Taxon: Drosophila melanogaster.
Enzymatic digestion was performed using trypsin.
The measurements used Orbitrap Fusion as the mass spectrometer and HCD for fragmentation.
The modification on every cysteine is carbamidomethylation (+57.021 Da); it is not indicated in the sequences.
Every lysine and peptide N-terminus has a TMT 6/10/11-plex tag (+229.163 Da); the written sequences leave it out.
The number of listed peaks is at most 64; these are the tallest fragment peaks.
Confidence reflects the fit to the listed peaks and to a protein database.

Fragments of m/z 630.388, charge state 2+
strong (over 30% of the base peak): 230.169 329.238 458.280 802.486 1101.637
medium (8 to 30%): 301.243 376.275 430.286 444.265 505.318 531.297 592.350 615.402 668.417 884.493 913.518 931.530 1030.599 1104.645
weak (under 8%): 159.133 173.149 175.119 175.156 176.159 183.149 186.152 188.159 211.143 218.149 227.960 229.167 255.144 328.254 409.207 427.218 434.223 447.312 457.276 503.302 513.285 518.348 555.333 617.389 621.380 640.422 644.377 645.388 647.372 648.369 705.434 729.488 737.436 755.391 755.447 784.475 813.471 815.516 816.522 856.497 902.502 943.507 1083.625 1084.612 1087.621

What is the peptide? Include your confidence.
VEPLSEK - very likely

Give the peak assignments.
internal-PL-CO = 183.149 | internal-PL = 211.143 | cleaved tag = 230.169 | a1 = 301.243 | b1 = 329.238 | y1 = 376.275 | internal-EPLS = 427.218 | a2 = 430.286 | b2 = 458.280 | y2 = 505.318 | b3 = 555.333 | y3 = 592.350 | precursor-H2O^2+ = 621.380 | a4 = 640.422 | b4 = 668.417 | y4 = 705.434 | b5-H2O = 737.436 | b5 = 755.447 | y5-H2O = 784.475 | y5 = 802.486 | a6 = 856.497 | b6 = 884.493 | y6-H2O = 913.518 | y6 = 931.530

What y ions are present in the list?
y1, y2, y3, y4, y5 and y6.